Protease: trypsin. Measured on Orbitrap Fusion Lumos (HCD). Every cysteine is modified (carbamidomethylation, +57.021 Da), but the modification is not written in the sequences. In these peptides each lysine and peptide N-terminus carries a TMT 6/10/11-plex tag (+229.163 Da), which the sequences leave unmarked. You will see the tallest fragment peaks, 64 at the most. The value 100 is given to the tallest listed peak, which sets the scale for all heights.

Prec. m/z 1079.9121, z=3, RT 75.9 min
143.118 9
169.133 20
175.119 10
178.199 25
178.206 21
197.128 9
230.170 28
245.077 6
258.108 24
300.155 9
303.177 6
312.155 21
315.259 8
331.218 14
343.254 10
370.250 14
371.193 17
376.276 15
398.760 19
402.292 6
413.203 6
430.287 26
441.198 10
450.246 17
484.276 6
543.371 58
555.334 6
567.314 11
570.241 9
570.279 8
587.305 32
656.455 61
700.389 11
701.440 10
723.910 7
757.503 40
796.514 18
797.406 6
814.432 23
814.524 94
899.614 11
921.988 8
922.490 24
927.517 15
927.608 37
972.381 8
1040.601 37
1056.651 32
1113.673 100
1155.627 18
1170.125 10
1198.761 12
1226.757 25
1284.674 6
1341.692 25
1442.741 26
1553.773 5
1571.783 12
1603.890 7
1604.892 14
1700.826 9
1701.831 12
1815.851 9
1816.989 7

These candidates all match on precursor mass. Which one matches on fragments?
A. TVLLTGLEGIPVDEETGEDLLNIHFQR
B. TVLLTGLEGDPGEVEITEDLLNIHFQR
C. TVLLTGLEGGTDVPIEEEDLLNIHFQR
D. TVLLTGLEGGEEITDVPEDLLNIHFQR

A, which is TVLLTGLEGIPVDEETGEDLLNIHFQR.

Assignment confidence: confident
Fragment ions: [(169.133, "internal-PV-CO"), (175.119, "y(1)"), (197.128, "internal-PV"), (230.170, "tag ion"), (245.077, "internal-DE"), (300.155, "internal-GLE"), (303.177, "y(2)"), (312.155, "internal-PVD"), (331.218, "b(1)"), (402.292, "a(2)"), (430.287, "b(2)"), (441.198, "internal-PVDE"), (450.246, "y(3)"), (543.371, "b(3)"), (570.241, "internal-PVDEE"), (570.279, "y(4)-NH3"), (587.305, "y(4)"), (656.455, "b(4)"), (700.389, "y(5)"), (757.503, "b(5)"), (796.514, "b(6)-H2O"), (797.406, "y(6)-NH3"), (814.432, "y(6)"), (814.524, "b(6)"), (899.614, "a(7)"), (927.517, "y(7)"), (927.608, "b(7)"), (1040.601, "y(8)"), (1056.651, "b(8)"), (1113.673, "b(9)"), (1155.627, "y(9)"), (1198.761, "a(10)"), (1226.757, "b(10)"), (1284.674, "y(10)"), (1341.692, "y(11)"), (1442.741, "y(12)"), (1553.773, "y(13)-H2O"), (1571.783, "y(13)"), (1700.826, "y(14)"), (1701.831, "y(14) 13C"), (1815.851, "y(15)")]